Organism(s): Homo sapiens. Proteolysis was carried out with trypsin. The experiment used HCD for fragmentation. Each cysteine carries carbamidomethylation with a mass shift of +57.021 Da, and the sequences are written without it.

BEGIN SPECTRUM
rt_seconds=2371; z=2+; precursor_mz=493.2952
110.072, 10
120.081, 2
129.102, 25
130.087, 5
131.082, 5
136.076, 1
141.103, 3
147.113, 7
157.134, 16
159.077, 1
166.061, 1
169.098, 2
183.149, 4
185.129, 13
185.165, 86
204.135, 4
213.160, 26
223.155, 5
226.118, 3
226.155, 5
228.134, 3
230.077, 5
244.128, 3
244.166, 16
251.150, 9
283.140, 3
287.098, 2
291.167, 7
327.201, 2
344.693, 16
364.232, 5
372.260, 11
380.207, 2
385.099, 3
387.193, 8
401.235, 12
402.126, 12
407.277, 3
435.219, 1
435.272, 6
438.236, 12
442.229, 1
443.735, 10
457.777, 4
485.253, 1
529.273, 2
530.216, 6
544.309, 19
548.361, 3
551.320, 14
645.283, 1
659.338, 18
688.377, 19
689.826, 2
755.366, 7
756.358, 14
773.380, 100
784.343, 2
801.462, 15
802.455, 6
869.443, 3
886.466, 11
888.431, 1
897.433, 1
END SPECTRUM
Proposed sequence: ALLHIFSGK, 99%
Mods: none
Chemical formula: C47H76N12O11
Calculated monoisotopic mass: 984.5757 Da
Share of listed intensity explained: 32%
Neutral mass: 984.576 Da
Order not fixed by the main ion series: none
Annotated peaks: 110.072 -> immonium H, 120.081 -> immonium F, 129.102 -> y1-18, 130.087 -> y1-17, 147.113 -> y1, 157.134 -> a2, 185.129 -> b2, 204.135 -> y2, 291.167 -> y3, 344.693 -> y6^2, 364.232 -> int(LLH), 401.235 -> y7^2, 407.277 -> a4, 435.272 -> b4, 438.236 -> y4, 457.777 -> y8^2, 485.253 -> int(HIFS), 548.361 -> b5, 551.320 -> y5, 688.377 -> y6, 801.462 -> y7